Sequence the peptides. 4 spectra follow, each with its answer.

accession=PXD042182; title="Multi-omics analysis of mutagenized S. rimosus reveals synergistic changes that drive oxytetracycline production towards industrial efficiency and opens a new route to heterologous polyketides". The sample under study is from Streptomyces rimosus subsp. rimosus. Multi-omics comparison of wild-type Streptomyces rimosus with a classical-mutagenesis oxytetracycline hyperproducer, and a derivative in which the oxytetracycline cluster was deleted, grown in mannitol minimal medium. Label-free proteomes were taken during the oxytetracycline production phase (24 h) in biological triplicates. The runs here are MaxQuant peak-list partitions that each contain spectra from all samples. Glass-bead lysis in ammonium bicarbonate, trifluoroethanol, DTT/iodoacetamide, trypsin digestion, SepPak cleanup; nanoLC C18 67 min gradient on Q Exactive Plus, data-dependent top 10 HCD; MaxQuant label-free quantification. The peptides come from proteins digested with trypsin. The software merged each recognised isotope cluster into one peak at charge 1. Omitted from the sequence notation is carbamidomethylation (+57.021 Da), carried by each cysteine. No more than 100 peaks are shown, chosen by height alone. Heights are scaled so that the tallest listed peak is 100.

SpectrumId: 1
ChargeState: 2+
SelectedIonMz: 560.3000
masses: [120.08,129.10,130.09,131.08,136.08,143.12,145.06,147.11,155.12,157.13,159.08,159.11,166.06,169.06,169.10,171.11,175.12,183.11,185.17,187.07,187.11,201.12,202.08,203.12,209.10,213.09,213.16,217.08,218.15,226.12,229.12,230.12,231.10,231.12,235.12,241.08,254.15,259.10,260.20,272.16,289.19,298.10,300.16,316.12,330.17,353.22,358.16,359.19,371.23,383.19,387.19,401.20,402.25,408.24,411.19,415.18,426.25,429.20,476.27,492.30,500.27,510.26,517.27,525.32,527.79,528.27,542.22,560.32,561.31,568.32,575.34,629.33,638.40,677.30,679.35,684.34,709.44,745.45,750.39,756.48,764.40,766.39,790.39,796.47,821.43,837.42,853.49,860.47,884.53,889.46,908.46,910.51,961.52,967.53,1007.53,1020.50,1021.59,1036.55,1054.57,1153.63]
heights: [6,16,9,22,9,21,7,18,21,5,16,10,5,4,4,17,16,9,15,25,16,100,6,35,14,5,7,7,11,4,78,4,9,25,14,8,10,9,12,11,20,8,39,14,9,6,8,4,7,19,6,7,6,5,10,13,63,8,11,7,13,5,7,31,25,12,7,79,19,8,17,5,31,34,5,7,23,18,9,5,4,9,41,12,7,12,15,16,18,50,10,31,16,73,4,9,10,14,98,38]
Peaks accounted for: y1 147.11, y2 260.20, y4 476.27, y5 575.34, y7 745.45, y8 860.47, y9 961.52, b2 159.08, y1-18 129.10, y1-17 130.09, y3-18 371.23, a2 131.08
Suggested sequence: SATDGIVSELK (probable)
Stretches of unproven order: S1-A2, G5-I6, S8-E9

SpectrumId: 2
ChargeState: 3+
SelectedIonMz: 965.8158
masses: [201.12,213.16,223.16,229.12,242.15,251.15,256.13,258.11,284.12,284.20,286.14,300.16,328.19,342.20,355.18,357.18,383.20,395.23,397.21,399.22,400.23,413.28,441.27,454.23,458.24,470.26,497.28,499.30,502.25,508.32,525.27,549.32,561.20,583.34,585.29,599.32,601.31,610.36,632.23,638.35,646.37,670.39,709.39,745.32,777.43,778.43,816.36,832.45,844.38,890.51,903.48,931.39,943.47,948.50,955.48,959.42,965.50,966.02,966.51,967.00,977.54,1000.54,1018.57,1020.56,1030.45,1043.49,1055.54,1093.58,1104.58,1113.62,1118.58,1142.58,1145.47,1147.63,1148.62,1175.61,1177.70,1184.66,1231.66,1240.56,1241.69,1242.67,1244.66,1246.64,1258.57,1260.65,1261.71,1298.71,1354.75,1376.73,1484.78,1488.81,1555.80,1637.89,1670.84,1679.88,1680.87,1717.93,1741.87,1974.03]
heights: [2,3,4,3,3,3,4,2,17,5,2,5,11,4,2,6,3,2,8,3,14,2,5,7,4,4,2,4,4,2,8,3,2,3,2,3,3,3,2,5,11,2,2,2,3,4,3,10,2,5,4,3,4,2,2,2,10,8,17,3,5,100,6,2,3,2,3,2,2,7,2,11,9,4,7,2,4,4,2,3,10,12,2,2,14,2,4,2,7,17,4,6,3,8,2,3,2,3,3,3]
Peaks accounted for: y4 400.23, y5 499.30, y6 646.37, y7 832.45, y8 903.48, y9 1000.54, y10 1113.62, y11 1184.66, y12 1241.69, y13 1354.75, y16 1637.89, b3 300.16, b4 357.18, b5 470.26, b6 585.29, b7 745.32, b8 816.36, b9 931.39, b10 1030.45, b11 1145.47, b12 1258.57, y4-17 383.20, b12-18 1240.56, LD-28 internal 201.12, LD internal 229.12, ALG internal 242.15, PGE internal 284.12, LGL internal 284.20, GLD internal 286.14, VDI internal 328.19, PAW internal 355.18, IPGE internal 397.21, LGLD internal 399.22, PGELG internal 454.23, PAWF internal 502.25, PGELGA internal 525.27, PAWFV internal 601.31
Suggested sequence: DALGLDCADVDIPGELGALPAWFVPGAR (secure)
Stretches of unproven order: D1-L3, P13-E15, P25-R28

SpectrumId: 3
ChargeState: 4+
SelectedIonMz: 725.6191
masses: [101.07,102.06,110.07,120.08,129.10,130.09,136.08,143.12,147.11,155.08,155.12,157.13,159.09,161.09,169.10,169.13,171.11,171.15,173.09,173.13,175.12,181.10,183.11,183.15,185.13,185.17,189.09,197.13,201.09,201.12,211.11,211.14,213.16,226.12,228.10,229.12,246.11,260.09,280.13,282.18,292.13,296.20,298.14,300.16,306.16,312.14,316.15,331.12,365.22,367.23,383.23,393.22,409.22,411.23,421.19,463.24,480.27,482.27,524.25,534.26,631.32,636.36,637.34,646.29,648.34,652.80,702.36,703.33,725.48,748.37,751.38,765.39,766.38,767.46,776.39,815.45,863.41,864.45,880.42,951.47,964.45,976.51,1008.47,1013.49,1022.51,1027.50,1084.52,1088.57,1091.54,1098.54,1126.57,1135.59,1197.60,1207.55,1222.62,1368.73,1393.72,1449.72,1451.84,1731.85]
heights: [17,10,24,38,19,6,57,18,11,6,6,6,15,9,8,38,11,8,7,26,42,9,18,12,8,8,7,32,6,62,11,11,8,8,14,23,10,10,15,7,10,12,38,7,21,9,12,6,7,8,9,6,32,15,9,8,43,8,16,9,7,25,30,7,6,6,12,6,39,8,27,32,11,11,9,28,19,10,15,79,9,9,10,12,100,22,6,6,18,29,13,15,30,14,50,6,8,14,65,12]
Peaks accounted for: y1 175.12, y4 480.27, y6 636.36, y7 751.38, y8 880.42, y9 1027.50, y10 1098.54, y11 1197.60, y13 1393.72, b2 211.14, b3 282.18, b5 534.26, b6 631.32, b8 815.45, y4-17 463.24, y8-17 863.41, b11-18 1126.57, a2 183.15, PVV internal 296.20, PVVA internal 367.23, PADH internal 421.19, imm(Q) 101.07, imm(E) 102.06, imm(H) 110.07, imm(F) 120.08, imm(Y) 136.08
Suggested sequence: IPADHPLAPMTAYQPVVAFEDGVPHAR (secure)
Stretches of unproven order: I1-P2, D4-H5, L7-A8, P9-Q14, P15-V16, G22-V23, P24-A26

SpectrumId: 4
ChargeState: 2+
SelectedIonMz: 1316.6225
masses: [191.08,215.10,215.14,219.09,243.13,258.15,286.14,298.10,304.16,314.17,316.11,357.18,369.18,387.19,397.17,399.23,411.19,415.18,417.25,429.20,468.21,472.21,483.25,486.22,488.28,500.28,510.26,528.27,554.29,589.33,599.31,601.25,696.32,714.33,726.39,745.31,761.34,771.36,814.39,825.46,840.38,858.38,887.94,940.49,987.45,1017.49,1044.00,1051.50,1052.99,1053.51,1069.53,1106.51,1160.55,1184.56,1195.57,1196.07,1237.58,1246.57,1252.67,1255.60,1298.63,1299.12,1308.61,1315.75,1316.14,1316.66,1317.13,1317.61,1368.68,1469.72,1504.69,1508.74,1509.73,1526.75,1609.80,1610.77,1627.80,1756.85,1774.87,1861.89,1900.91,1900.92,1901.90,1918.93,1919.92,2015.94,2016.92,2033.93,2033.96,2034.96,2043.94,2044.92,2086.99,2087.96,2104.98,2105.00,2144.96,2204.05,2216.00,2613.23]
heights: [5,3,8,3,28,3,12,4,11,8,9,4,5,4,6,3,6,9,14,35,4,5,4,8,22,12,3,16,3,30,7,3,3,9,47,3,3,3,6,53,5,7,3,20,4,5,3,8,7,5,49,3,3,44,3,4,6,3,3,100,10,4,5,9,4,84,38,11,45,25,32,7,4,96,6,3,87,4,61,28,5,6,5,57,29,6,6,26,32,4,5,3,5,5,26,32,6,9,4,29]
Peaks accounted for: y2 304.16, y3 417.25, y4 488.28, y5 589.33, y6 726.39, y7 825.46, y8 940.49, y9 1069.53, y10 1184.56, y11 1255.60, y12 1368.68, y13 1469.72, y14 1526.75, y15 1627.80, y15^2+ 814.39, y16 1774.87, y16^2+ 887.94, y17 1861.89, y18 1918.93, y19 2033.93, y19^2+ 1017.49, y20 2104.98, y20^2+ 1052.99, y21 2204.05, y23^2+ 1195.57, b2 243.13, b3 314.17, b4 429.20, b5 528.27, b6 599.31, b7 714.33, b8 771.36, b9 858.38, b11 1106.51, b20 2043.94, b21 2144.96, b22 2216.00, y11-18 1237.58, y14-18 1508.74, y15-18 1609.80, y15-17 1610.77, y16-18 1756.85, y18-18 1900.91, y19-18 2015.94, y20-18 2086.99, y20-17 2087.96, y20-18^2+ 1044.00, b4-18 411.19, b5-18 510.26, b7-18 696.32, b9-18 840.38, b10-18 987.45, b13-18 1246.57, a2 215.14, DV internal 215.10, ADV internal 286.14, EAD-18 internal 298.10, EAD internal 316.11, ADVA internal 357.18, EADV internal 415.18, y23^2+ isotope 1196.07, y18-18 isotope 1901.90, y18 isotope 1919.92
Suggested sequence: LEADVADGSFTGTIADEDVHTALER (secure)
Stretches of unproven order: L1-E2, E24-R25